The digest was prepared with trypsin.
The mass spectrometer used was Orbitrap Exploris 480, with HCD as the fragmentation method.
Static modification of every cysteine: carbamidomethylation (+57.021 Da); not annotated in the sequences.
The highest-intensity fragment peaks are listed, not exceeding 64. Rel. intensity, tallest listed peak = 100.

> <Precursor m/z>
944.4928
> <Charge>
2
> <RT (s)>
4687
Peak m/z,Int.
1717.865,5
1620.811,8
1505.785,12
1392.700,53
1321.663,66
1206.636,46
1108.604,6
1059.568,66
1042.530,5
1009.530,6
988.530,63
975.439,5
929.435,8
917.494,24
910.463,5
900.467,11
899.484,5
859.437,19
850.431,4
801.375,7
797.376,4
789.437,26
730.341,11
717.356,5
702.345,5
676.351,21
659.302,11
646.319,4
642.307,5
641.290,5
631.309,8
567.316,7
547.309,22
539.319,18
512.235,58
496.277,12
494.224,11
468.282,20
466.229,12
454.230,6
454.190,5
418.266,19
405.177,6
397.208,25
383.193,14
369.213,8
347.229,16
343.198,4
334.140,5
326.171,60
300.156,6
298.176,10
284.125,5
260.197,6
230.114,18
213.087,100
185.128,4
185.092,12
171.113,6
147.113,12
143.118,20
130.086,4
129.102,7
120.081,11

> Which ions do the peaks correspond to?
147.113 = y1 +K, 260.197 = y2 +L, 347.229 = y3 +S, 418.266 = y4 +A, 547.309 = y5 +E, 676.351 = y6 +E, 789.437 = y7 +L, 917.494 = y8 +Q, 988.530 = y9 +A, 1059.568 = y10 +A, 1206.636 = y11 +F, 1321.663 = y12 +D, 1392.700 = y13 +A, 1505.785 = y14 +L, 1620.811 = y15 +D, 1717.865 = y16 +P, 859.437 = y16^2, 171.113 = b2 +GL, 383.193 = b4 +PD, 496.277 = b5 +L, 567.316 = b6 +A, 129.102 = y1-18, 130.086 = y1-17, 899.484 = y8-18, 900.467 = y8-17, 850.431 = y16-18^2, 143.118 = a2, 468.282 = a5, 539.319 = a6, 185.092 = internal PD-28, 185.128 = internal LA, 213.087 = internal PD, 300.156 = internal DLA, 326.171 = internal LPD, 334.140 = internal ADF, 397.208 = internal PDLA, 405.177 = internal ADFA, 512.235 = internal PDLAD, 659.302 = internal PDLADF, 120.081 = Imm-F

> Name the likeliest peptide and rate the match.
#1 GLPDLADFAAQLEEASLK [99%]

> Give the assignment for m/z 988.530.
Ion: y9. m/z: 988.530. Corresponds to the last 9 residues (AQLEEASLK), charge 1+.